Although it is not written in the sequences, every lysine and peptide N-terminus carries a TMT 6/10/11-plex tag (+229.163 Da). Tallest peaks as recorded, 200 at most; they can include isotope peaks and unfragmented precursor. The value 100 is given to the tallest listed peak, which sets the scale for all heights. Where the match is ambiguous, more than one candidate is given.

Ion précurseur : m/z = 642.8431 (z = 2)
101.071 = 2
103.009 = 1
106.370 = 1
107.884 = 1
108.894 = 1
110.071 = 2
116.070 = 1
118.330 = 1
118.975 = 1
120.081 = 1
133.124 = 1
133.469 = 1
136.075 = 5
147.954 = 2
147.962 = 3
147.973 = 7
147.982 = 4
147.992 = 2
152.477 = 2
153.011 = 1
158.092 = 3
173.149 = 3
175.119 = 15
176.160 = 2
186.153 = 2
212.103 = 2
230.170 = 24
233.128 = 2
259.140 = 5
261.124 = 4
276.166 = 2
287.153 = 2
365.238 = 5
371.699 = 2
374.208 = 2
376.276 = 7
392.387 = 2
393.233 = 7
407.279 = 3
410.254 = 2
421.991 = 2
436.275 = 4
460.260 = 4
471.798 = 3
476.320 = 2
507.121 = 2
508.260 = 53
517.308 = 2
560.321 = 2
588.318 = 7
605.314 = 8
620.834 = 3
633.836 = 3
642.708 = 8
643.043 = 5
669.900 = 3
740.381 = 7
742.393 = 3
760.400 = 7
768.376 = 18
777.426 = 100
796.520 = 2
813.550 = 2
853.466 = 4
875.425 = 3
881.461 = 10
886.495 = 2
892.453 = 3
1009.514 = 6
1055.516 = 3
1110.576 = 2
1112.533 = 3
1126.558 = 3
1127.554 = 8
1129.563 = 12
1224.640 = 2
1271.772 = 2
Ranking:
* YDPYLQTR, probability 99%
Modified residues: only the fixed ones | Error: +0.3 ppm | Share of listed intensity explained: 67% | Cleavages seen: 7 of 7 | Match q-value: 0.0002 | From protein: Elongator complex protein 3 (ELP3, A0A8C0PJ98) | Taxon: Canis lupus | Measured neutral mass: 1283.672 Da
Fragment assignments:
101.07 → immonium Q
136.08 → immonium Y
158.09 → y1-NH3
175.12 → y1
230.17 → whole tag
233.13 → internal PY-CO
259.14 → y2-NH3
261.12 → internal PY
276.17 → y2
365.24 → a1
374.21 → internal PYL
393.23 → b1
508.26 → b2
517.31 → y4
605.31 → b3
633.84 → precursor-H2O 2+
740.38 → a4
760.40 → y6-NH3
768.38 → b4
777.43 → y6
853.47 → a5
875.43 → y7-NH3
881.46 → b5
892.45 → y7
1009.51 → b6
1110.58 → b7

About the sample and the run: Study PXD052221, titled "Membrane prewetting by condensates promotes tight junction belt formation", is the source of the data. organism=Canis lupus familiaris. The sample: strain: MDCK-II. Protease for the digest: trypsin. Analysis was carried out on Orbitrap Fusion Lumos.